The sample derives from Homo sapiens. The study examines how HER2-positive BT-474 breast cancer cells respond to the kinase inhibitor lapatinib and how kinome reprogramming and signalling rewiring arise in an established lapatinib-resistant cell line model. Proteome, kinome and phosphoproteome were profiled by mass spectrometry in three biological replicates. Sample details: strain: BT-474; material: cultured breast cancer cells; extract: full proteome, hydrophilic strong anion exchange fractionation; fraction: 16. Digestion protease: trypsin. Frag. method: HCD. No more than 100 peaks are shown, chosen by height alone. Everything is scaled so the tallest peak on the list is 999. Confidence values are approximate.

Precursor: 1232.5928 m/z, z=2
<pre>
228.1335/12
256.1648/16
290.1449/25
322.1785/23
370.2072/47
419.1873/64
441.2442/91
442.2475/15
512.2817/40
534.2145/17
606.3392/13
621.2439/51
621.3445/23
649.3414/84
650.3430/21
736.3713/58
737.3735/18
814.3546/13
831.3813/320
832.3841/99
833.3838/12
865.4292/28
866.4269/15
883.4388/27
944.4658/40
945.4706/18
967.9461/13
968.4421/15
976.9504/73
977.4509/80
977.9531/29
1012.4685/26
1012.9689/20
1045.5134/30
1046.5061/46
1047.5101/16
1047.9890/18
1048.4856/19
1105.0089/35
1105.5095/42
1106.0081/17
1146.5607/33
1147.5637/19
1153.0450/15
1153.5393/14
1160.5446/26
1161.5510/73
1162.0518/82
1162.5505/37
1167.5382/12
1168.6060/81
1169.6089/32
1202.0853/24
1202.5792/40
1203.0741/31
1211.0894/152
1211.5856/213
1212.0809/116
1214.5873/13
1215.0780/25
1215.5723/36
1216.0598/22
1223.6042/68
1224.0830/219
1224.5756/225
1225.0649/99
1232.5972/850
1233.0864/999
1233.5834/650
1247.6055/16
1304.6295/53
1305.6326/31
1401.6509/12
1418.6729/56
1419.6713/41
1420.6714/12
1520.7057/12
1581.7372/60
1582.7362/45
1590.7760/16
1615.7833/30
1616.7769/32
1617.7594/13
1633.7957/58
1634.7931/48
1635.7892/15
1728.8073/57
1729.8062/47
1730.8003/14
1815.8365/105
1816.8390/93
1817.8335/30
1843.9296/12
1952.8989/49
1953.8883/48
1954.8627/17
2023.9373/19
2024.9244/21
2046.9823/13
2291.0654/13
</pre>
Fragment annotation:
290.14	y2+
419.19	y3+
534.21	y4+
621.24	y5+
831.38	y7+
944.47	y8+
1045.51	y9+
1146.56	y10+
1247.61	y11+
1304.63	y12+
1418.67	y13+
1581.74	y14+
1728.81	y15+
1815.84	y16+
1952.90	y17+
976.95	y17++
2023.94	y18+
1012.47	y18++
1047.99	y19++
1105.01	y20++
1161.55	y21++
256.16	b2+
370.21	b3+
441.24	b4+
512.28	b5+
649.34	b6+
736.37	b7+
883.44	b8+
1046.51	b9+
1160.54	b10+
1520.71	b14+
1633.80	b15+
1843.93	b17+
814.35	y7-NH3+
967.95	y17-H2O++
1153.05	y21-NH3++
865.43	b8-H2O+
1401.65	b13-H2O+
1615.78	b15-H2O+
621.34	a6+
1224.08	precursor-NH3++
228.13	IN internal
442.25	b4+ isotope
650.34	b6+ isotope
737.37	b7+ isotope
832.38	y7+ isotope
833.38	y7+ 2nd isotope
866.43	b8-H2O+ isotope
945.47	y8+ isotope
968.44	y17-H2O++ isotope
977.45	y17++ isotope
977.95	y17++ 2nd isotope
1012.97	y18++ isotope
1047.51	b9+ isotope
1048.49	y19++ isotope
1105.51	y20++ isotope
1106.01	y20++ 2nd isotope
1147.56	y10+ isotope
1153.54	y21-NH3++ isotope
1162.05	y21++ isotope
1162.55	y21++ 2nd isotope
1224.58	precursor-NH3++ isotope
1305.63	y12+ isotope
1419.67	y13+ isotope
1420.67	y13+ 2nd isotope
1582.74	y14+ isotope
1616.78	b15-H2O+ isotope
1634.79	b15+ isotope
1635.79	b15+ 2nd isotope
1729.81	y15+ isotope
1730.80	y15+ 2nd isotope
1816.84	y16+ isotope
1817.83	y16+ 2nd isotope
1953.89	y17+ isotope
2024.92	y18+ isotope
Interpretation: [Carbamyl]-VINAAHSFYNGTTTLPISDEDR - 0.99
Elemental formula: C106H162N30O38
Share of listed intensity explained: 49%
Protein: GMP synthase [glutamine-hydrolyzing] (GMPS, P49915)
Residues: 296-317
Species: Homo sapiens